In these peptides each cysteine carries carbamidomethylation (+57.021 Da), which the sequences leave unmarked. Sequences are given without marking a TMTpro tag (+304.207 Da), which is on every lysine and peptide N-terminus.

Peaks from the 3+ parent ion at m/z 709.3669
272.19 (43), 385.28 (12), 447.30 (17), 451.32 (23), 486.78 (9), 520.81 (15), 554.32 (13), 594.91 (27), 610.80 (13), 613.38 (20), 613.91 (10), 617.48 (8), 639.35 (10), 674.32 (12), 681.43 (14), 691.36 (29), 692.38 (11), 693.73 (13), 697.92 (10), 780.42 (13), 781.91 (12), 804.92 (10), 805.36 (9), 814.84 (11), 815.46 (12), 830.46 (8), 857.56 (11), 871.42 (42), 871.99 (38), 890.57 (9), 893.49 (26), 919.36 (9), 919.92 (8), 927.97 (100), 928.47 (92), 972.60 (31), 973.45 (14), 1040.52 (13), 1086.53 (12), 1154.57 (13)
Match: SCEVLFNPFDDIIPR
Posterior probability: 0.99
Mods: only the fixed ones
Formula: C90[13C]7H149N21[15N]2O28S
Calculated monoisotopic mass: 2125.0839 Da
Precursor error: -2.3 ppm
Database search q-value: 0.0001
Source protein: Spliceosome-associated protein CWC27 homolog (CWC27, Q6UX04)
Position in protein: 163-177
Taxon: Homo sapiens
Measured neutral mass: 2125.079 Da
Fragment matches: 272.19 [y2] | 385.28 [y3] | 447.30 [b5^2] | 486.78 [y8^2] | 520.81 [b6^2] | 613.38 [y5] | 617.48 [y10^2 or b8-18^2] | 674.32 [y11^2] | 681.43 [b3] | 780.42 [b4] | 814.84 [b11^2] | 871.42 [b12^2] | 893.49 [b5] | 927.97 [b13^2] | 972.60 [y8] | 973.45 [y8 M+1] | 1040.52 [b6] | 1086.53 [y9] | 1154.57 [b7]

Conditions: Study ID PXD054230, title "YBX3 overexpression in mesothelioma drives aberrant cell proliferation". Derived from Homo sapiens. Conditions of this sample: material: cultured cells; mixed conditions: mesothelioma patient-derived cell lines 7T, 8T, 13T and healthy primary control cells. The digest was prepared with trypsin. Which instrument and fragmentation? Orbitrap Fusion Lumos and CID. Fragment tolerance: 0.5 m/z.